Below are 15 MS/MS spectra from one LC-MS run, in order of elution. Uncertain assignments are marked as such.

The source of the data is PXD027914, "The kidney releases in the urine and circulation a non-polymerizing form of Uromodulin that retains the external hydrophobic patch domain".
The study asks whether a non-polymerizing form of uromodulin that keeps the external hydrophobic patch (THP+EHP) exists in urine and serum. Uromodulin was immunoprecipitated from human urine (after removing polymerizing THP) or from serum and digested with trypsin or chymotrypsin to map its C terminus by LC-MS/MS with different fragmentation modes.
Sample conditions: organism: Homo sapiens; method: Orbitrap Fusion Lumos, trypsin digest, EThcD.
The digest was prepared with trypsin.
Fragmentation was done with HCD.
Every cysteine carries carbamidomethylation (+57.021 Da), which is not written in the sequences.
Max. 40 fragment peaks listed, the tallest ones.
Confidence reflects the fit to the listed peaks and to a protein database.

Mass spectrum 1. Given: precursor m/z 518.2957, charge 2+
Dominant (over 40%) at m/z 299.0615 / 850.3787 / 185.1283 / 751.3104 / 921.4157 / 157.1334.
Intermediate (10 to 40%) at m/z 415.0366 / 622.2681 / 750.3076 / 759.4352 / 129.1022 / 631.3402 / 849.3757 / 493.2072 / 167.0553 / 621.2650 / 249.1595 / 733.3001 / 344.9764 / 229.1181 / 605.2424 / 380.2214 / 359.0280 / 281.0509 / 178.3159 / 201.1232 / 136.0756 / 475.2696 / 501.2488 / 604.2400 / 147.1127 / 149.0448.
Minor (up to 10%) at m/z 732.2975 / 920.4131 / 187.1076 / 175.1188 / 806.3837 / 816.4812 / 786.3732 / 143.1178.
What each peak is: 147.1127 -> y1 +K | 631.3402 -> y6 | 759.4352 -> y7 +K | 380.2214 -> y7^2 | 129.1022 -> y1-H2O | 201.1232 -> y2-NH3 | 249.1595 -> a2 | 136.0756 -> imm. Y
Shortlist:
* YLKGELNAK - 90%
Error: +0.8 ppm | Bonds covered: 3 of 8 | Neutral mass: 1034.577 Da
Looks chimeric with: LAVEQGCEK [z=2] - 185.1283 -> b2 | 493.2072 -> y4 | 621.2650 -> y5 | 750.3076 -> y6 | 849.3757 -> y7 | 920.4131 -> y8

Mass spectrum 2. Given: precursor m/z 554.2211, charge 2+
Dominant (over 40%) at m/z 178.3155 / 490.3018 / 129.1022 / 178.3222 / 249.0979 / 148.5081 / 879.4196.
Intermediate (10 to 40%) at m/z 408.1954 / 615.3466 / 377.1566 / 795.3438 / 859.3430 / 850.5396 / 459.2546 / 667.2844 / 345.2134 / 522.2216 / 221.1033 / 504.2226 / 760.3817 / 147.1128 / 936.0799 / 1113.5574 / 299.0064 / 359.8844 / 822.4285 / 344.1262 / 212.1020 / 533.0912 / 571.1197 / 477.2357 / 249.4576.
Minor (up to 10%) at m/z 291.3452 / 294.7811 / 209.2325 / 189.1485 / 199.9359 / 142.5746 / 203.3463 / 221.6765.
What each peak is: 859.3430 -> y6 | 249.0979 -> b2 +[-17.0265]-QH | 377.1566 -> b3 +Q | 344.1262 -> b5^2 +YM[+15.9949] | 504.2226 -> y4-CH4SO | 667.2844 -> y5-CH4SO | 795.3438 -> y6-CH4SO | 221.1033 -> a2 | 522.2216 -> precursor-CH4SO^2
Shortlist:
* [-17.0265]-QHQYM[+15.9949]MDR - 55%
* [-17.0265]-QHQYMM[+15.9949]DR - 35%
Same sequence; the site is what is uncertain.
Neutral mass: 1106.428 Da

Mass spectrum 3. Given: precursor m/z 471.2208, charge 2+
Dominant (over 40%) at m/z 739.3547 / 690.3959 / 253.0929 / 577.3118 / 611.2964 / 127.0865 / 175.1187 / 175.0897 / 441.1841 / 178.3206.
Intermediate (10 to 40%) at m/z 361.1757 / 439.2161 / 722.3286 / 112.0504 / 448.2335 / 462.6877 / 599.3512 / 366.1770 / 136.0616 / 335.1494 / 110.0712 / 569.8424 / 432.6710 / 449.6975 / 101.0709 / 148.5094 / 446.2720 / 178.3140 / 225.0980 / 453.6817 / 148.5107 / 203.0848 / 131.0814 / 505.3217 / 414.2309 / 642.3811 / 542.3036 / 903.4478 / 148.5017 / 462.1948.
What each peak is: 175.1187 -> y1 +R | 335.1494 -> y2 +C | 448.2335 -> y3 +L | 611.2964 -> y4 +Y | 739.3547 -> y5 +Q | 203.0848 -> b2 +AM | 722.3286 -> y5-NH3 | 175.0897 -> a2 | 101.0709 -> imm. Q
Shortlist:
* AMQYLCR - 99%
Error: +1.2 ppm | Bonds covered: 5 of 6 | Neutral mass: 940.427 Da

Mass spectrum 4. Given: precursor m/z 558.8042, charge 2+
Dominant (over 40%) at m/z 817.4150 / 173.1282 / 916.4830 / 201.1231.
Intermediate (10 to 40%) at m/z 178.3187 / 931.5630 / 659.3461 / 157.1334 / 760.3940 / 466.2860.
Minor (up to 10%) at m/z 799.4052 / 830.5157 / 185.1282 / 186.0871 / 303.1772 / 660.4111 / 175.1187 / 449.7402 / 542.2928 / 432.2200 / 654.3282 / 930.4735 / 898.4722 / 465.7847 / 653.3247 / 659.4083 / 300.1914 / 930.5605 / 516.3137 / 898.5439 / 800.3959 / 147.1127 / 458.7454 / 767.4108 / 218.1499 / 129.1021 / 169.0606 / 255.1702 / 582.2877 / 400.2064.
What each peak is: 175.1187 -> y1 +R | 303.1772 -> y2 +Q | 432.2200 -> y3 +E | 659.3461 -> y5 +VQ | 760.3940 -> y6 +T | 817.4150 -> y7 +G | 916.4830 -> y8 +V | 458.7454 -> y8^2 | 201.1231 -> b2 +SL | 300.1914 -> b3 +V | 799.4052 -> y7-H2O | 800.3959 -> y7-NH3 | 400.2064 -> y7-H2O^2 | 898.4722 -> y8-H2O | 449.7402 -> y8-H2O^2 | 173.1282 -> a2
Shortlist:
* SLVGTVQEQR - 99%
Error: +0.3 ppm | Bonds covered: 7 of 9 | Neutral mass: 1115.594 Da

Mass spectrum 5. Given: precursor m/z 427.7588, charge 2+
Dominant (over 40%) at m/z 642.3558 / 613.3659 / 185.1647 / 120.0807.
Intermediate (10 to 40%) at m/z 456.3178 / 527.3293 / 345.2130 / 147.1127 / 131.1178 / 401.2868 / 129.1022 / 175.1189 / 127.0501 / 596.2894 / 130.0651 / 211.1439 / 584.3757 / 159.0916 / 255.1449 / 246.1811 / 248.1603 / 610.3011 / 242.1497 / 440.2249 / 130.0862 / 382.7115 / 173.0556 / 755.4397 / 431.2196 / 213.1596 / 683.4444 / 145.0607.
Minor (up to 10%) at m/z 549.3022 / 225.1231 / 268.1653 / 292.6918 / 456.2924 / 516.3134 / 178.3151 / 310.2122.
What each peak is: 175.1189 -> y1 +R | 456.2924 -> y4 +ALP | 527.3293 -> y5 +A | 642.3558 -> y6 +D | 755.4397 -> y7 +I | 213.1596 -> b2 +VI | 255.1449 -> y2-NH3 | 185.1647 -> a2
Shortlist:
* VIDAALPR - 95%
Error: +1.0 ppm | Bonds covered: 5 of 7 | Neutral mass: 853.503 Da

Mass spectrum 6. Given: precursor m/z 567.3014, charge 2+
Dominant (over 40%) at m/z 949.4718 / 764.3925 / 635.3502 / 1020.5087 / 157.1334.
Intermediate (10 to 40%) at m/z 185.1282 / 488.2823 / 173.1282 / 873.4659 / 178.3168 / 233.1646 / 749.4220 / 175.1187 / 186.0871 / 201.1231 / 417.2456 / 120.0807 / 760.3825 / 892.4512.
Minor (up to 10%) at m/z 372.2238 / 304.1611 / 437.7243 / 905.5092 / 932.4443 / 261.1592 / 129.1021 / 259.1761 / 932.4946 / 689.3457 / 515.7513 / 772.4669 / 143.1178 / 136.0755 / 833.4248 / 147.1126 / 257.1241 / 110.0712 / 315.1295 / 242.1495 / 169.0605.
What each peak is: 175.1187 -> y1 +R | 304.1611 -> y2 +E | 417.2456 -> y3 +I | 488.2823 -> y4 +A | 635.3502 -> y5 +F | 764.3925 -> y6 +E | 892.4512 -> y7 +Q | 949.4718 -> y8 +G | 1020.5087 -> y9 +A | 185.1282 -> b2 +LA | 242.1495 -> b3 +G | 437.7243 -> y7-H2O^2 | 932.4443 -> y8-NH3 | 157.1334 -> a2 | 186.0871 -> int. GQ | 257.1241 -> int. AGQ | 315.1295 -> int. GQE | 120.0807 -> imm. F
Shortlist:
* LAGQEFAIER - 99%
Error: +0.5 ppm | Bonds covered: 9 of 9 | Neutral mass: 1132.588 Da

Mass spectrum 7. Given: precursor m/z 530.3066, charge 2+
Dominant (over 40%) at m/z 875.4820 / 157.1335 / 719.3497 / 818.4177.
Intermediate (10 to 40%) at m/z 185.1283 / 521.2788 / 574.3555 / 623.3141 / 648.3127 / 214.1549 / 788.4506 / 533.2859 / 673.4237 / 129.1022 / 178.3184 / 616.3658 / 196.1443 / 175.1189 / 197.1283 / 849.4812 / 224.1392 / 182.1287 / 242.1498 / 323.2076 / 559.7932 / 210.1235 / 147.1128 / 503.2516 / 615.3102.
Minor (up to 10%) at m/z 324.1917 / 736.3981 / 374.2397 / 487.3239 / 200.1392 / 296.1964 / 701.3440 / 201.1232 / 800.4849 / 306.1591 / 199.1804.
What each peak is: 147.1128 -> y1 +K | 374.2397 -> y3 +QV | 487.3239 -> y4 +L | 574.3555 -> y5 +S | 673.4237 -> y6 +V | 788.4506 -> y7 +D | 875.4820 -> y8 +S | 185.1283 -> b2 +AL | 129.1022 -> y1-H2O | 157.1335 -> a2
Shortlist:
* ALSDVSLQVK - 99%
Error: +1.4 ppm | Bonds covered: 7 of 9 | Neutral mass: 1058.599 Da
Looks chimeric with: QLVADNLMR [z=2] - 175.1189 -> y1 | 242.1498 -> b2 | 306.1591 -> y2 | 533.2859 -> y4 | 648.3127 -> y5 | 719.3497 -> y6 | 818.4177 -> y7

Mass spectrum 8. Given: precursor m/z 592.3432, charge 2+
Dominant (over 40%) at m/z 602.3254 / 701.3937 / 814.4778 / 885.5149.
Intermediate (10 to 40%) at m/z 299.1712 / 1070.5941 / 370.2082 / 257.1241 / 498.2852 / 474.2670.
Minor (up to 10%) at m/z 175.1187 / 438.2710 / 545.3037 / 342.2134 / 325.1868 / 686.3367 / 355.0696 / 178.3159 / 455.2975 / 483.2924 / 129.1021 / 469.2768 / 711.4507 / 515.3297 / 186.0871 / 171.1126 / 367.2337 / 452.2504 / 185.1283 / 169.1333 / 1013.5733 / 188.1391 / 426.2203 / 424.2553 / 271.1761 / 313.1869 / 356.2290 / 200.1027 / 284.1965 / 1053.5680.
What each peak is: 175.1187 -> y1 +R | 474.2670 -> y4 +GIE | 545.3037 -> y5 +A | 602.3254 -> y6 +G | 701.3937 -> y7 +V | 814.4778 -> y8 +L | 885.5149 -> y9 +A | 1013.5733 -> y10 +Q | 1070.5941 -> y11 +G | 171.1126 -> b2 +IG | 299.1712 -> b3 +Q | 370.2082 -> b4 +A | 483.2924 -> b5 +L | 498.2852 -> y10-H2O^2 | 1053.5680 -> y11-NH3 | 271.1761 -> a3 | 342.2134 -> a4 | 455.2975 -> a5 | 185.1283 -> int. AL | 186.0871 -> int. GQ | 200.1027 -> int. QA | 257.1241 -> int. GQA | 284.1965 -> int. ALV | 313.1869 -> int. QAL
Shortlist:
* IGQALVGAGIER - 99%
Error: -0.2 ppm | Bonds covered: 9 of 11 | Neutral mass: 1182.672 Da

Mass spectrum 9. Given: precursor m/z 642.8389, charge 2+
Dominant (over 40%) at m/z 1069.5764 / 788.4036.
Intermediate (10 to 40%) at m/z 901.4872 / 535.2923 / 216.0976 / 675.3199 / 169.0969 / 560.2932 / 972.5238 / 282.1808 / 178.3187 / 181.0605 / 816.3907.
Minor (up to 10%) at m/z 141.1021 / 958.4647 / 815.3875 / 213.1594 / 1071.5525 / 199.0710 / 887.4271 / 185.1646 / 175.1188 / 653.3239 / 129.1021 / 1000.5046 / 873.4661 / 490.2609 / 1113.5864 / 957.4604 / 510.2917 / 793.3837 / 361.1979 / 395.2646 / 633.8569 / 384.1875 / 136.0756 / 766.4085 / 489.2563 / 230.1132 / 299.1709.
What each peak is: 175.1188 -> y1 +R | 361.1979 -> y2 +W | 489.2563 -> y3 +Q | 560.2932 -> y4 +A | 675.3199 -> y5 +D | 788.4036 -> y6 +L | 901.4872 -> y7 +I | 972.5238 -> y8 +A | 1069.5764 -> y9 +P | 535.2923 -> y9^2 | 216.0976 -> b2 +SQ | 384.1875 -> b4 +PA | 199.0710 -> b2-NH3 | 141.1021 -> int. PA-CO | 169.0969 -> int. PA | 282.1808 -> int. PAI | 395.2646 -> int. PAIL | 510.2917 -> int. PAILD
Shortlist:
* SQPAILDAQWR - 99%
Error: +0.8 ppm | Bonds covered: 9 of 10 | Neutral mass: 1283.663 Da

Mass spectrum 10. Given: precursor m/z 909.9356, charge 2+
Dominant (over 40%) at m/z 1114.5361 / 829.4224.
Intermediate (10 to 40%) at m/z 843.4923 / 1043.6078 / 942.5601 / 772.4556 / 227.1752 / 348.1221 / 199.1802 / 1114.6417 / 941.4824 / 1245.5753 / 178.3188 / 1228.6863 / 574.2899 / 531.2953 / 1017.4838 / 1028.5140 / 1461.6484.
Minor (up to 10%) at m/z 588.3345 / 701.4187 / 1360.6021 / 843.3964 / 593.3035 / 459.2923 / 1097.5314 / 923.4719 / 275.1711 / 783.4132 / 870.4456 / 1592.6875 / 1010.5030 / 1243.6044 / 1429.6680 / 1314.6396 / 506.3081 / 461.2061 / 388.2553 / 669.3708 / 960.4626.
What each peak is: 531.2953 -> y5 | 829.4224 -> y8 +PNS | 960.4626 -> y9 +M | 1017.4838 -> y10 +G | 1114.5361 -> y11 +P | 1245.5753 -> y12 +M | 1360.6021 -> y13 +D | 1461.6484 -> y14 +T | 1592.6875 -> y15 +M | 227.1752 -> b2 +LI | 574.2899 -> b5 +MTD | 199.1802 -> a2 | 348.1221 -> int. MTD | 461.2061 -> int. IMTD
Shortlist:
* LIMTDMPGMPNSPMGVK - 99%
Error: +1.0 ppm | Bonds covered: 9 of 16 | Neutral mass: 1817.857 Da
Looks chimeric with: AVVVHYNSASSQADANATVAAIEALGAK [z=3] - 275.1711 -> y3 | 388.2553 -> y4 | 459.2923 -> y5 | 506.3081 -> b5 | 588.3345 -> y6 | 669.3708 -> b6 | 701.4187 -> y7 | 772.4556 -> y8 | 783.4132 -> b7 | 843.4923 -> y9 | 870.4456 -> b8 | 941.4824 -> b9 | 942.5601 -> y10 | 1028.5140 -> b10 | 1043.6078 -> y11 | 1114.6417 -> y12 | 1228.6863 -> y13 | 1243.6044 -> b12 | 1314.6396 -> b13 | 1429.6680 -> b14

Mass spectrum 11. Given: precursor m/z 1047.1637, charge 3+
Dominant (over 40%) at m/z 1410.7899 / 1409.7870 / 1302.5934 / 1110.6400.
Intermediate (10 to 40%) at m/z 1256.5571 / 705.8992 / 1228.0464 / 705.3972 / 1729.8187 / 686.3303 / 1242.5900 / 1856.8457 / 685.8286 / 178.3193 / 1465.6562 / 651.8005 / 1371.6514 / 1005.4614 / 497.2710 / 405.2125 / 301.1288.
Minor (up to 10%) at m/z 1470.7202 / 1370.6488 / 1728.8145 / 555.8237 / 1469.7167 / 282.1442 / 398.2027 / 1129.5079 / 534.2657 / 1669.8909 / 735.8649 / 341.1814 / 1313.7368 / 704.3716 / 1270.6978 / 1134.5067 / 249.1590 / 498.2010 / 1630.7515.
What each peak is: 534.2657 -> y4 | 704.3716 -> y6 +AV | 1005.4614 -> y9 +GED | 1134.5067 -> y10 +E | 1302.5934 -> y12 +PA | 651.8005 -> y12^2 | 1465.6562 -> y13 +Y | 1856.8457 -> y16 +PFF | 1228.0464 -> y22^2 | 1256.5571 -> y23^2 +G | 498.2010 -> int. PGPMD
Shortlist:
* GISVTAVGPGPMDTPFFYPAEGEDAVSYHK - 90%
Error: +1.5 ppm | Bonds covered: 9 of 29 | Neutral mass: 3138.469 Da
Looks chimeric with: YLQLCAEHNIQVCVPTTPAQIYHLLR [z=3] - 405.2125 -> b3 | 1110.6400 -> y9 | 1129.5079 -> b9 | 1242.5900 -> b10 | 1370.6488 -> b11 | 1409.7870 -> y12 | 1469.7167 -> b12 | 1728.8145 -> b14

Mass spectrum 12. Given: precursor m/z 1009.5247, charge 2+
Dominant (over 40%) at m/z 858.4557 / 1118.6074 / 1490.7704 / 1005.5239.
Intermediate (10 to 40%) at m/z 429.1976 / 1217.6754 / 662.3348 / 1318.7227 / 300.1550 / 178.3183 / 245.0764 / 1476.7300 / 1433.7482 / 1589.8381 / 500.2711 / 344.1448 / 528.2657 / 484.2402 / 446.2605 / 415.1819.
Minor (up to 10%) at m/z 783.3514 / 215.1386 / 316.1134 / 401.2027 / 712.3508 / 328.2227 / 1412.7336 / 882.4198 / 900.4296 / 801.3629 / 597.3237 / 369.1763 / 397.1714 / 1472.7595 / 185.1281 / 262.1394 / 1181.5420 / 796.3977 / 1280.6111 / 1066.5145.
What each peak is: 262.1394 -> y2 +DK | 446.2605 -> y4 +AI | 662.3348 -> y6 +SE | 858.4557 -> y8 +PV | 1005.5239 -> y9 +F | 1118.6074 -> y10 +L | 1217.6754 -> y11 +V | 1318.7227 -> y12 +T | 1433.7482 -> y13 +D | 1490.7704 -> y14 +G | 1589.8381 -> y15 +V | 185.1281 -> b2 +LA | 300.1550 -> b3 +D | 429.1976 -> b4 +E | 528.2657 -> b5 +V | 801.3629 -> b8 +GDT | 900.4296 -> b9 +V | 1472.7595 -> y14-H2O | 783.3514 -> b8-H2O | 882.4198 -> b9-H2O | 401.2027 -> a4 | 500.2711 -> a5 | 245.0764 -> int. DE | 316.1134 -> int. ADE | 344.1448 -> int. DEV | 415.1819 -> int. ADEV | 484.2402 -> int. PVSEA | 597.3237 -> int. PVSEAI
Shortlist:
* LADEVGDTVLFPVSEAIDK - 99%
Error: +4.6 ppm | Bonds covered: 13 of 18 | Neutral mass: 2017.035 Da

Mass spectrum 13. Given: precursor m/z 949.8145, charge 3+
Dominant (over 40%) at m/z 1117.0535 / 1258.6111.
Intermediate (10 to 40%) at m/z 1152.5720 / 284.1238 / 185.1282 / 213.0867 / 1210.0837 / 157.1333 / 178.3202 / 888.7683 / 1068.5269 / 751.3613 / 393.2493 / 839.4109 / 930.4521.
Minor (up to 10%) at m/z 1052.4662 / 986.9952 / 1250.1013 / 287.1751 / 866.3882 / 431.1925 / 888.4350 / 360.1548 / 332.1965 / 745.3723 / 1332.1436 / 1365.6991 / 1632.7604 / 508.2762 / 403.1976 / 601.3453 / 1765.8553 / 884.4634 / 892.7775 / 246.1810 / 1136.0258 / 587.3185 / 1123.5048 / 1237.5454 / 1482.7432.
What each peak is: 246.1810 -> y2 +VK | 393.2493 -> y3 +F | 508.2762 -> y4 +D | 751.3613 -> y6 +NE | 866.3882 -> y7 +D | 1052.4662 -> y8 +W | 1123.5048 -> y9 +A | 1237.5454 -> y10 +N | 1632.7604 -> y14 | 930.4521 -> y16^2 +AR | 986.9952 -> y17^2 +I | 1068.5269 -> y18^2 +Y | 1117.0535 -> y19^2 +P | 1152.5720 -> y20^2 +A | 1210.0837 -> y21^2 +D | 1258.6111 -> y22^2 +P | 839.4109 -> y22^3 | 1332.1436 -> y23^2 +F | 888.4350 -> y23^3 | 185.1282 -> b2 +AL | 332.1965 -> b3 +F | 1250.1013 -> y22-NH3^2 | 157.1333 -> a2 | 213.0867 -> int. PD | 284.1238 -> int. PDA | 360.1548 -> int. FPD | 431.1925 -> int. FPDA | 601.3453 -> int. PYIAR | 888.7683 -> y23^3 M+1
Shortlist:
* ALFPDAPYIARPGQINAWDNEDFVK - 90%
Error: +6.6 ppm | Bonds covered: 17 of 24 | Neutral mass: 2846.422 Da

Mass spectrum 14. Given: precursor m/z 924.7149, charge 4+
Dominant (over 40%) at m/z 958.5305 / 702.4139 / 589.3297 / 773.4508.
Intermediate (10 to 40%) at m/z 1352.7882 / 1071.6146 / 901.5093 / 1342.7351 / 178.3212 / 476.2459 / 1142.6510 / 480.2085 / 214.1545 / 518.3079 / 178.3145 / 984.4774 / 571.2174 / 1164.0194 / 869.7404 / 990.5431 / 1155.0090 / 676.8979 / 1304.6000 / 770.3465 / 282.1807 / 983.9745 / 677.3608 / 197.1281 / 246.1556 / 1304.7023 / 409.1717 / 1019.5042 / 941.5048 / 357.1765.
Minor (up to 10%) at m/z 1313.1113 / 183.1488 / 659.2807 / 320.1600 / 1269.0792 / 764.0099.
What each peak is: 246.1556 -> y2 +AR | 476.2459 -> y4 +TE | 589.3297 -> y5 +L | 702.4139 -> y6 +I | 773.4508 -> y7 +A | 901.5093 -> y8 +Q | 958.5305 -> y9 +G | 1071.6146 -> y10 +L | 1142.6510 -> y11 +A | 1352.7882 -> y13 +PL | 676.8979 -> y13^2 | 357.1765 -> b3 +QLD | 659.2807 -> b6 +CAA | 1313.1113 -> b24^2 | 941.5048 -> y9-NH3 | 571.2174 -> b5-NH3 | 1164.0194 -> b21-NH3^2 | 1269.0792 -> b23-NH3^2 | 1304.6000 -> b24-NH3^2 | 214.1545 -> a2 | 282.1807 -> int. APL
Shortlist:
* QLDCAAPLWGTYHYAGHEATTPLALGQAILTEAR - 65%
* QLDCAAPLWGTYHYAGHEATTPLALGQAIITEAR - 25%
Leucine and isoleucine cannot be told apart here.
Neutral mass: 3694.830 Da

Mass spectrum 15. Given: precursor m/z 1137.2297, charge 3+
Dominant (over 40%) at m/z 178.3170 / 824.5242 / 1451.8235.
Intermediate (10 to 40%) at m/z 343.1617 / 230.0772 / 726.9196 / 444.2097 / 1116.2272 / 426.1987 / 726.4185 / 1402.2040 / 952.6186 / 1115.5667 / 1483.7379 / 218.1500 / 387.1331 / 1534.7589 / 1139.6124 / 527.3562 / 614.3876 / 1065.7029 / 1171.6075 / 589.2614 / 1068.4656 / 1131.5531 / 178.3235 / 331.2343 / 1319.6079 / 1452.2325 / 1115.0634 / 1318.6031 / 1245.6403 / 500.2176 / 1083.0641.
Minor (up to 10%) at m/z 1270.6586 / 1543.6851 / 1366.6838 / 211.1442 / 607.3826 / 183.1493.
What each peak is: 218.1500 -> y2 +AK | 331.2343 -> y3 +L | 527.3562 -> y5 +PV | 614.3876 -> y6 +S | 824.5242 -> y8 +PI | 952.6186 -> y9 +K | 1065.7029 -> y10 +I | 1451.8235 -> y13 +PCE | 726.4185 -> y13^2 | 1115.0634 -> y19^2 | 1171.6075 -> y20^2 +L | 1366.6838 -> y23^2 +ENF | 1402.2040 -> y24^2 +A | 1483.7379 -> y25^2 +Y | 230.0772 -> b2 +ND | 343.1617 -> b3 +L | 444.2097 -> b4 +T | 1068.4656 -> b9 | 1318.6031 -> b11 +LH | 1083.0641 -> y19-CH4SO^2 | 1139.6124 -> y20-CH4SO^2 | 426.1987 -> b4-H2O | 589.2614 -> b5-H2O | 1131.5531 -> precursor-NH3^3 | 183.1493 -> int. PI-CO | 211.1442 -> int. PI | 387.1331 -> int. PCE | 500.2176 -> int. PCEI | 607.3826 -> int. PISPVL | 726.9196 -> y13^2 M+1 | 1115.5667 -> y19^2 M+1 | 1319.6079 -> b11 M+1
Shortlist:
* NDLTYAENFLHMM[+15.9949]FNTPCEIKPISPVLAK - 55%
* NDLTYAENFLHM[+15.9949]MFNTPCEIKPISPVLAK - 40%
Same sequence; the site is what is uncertain.
Neutral mass: 3408.667 Da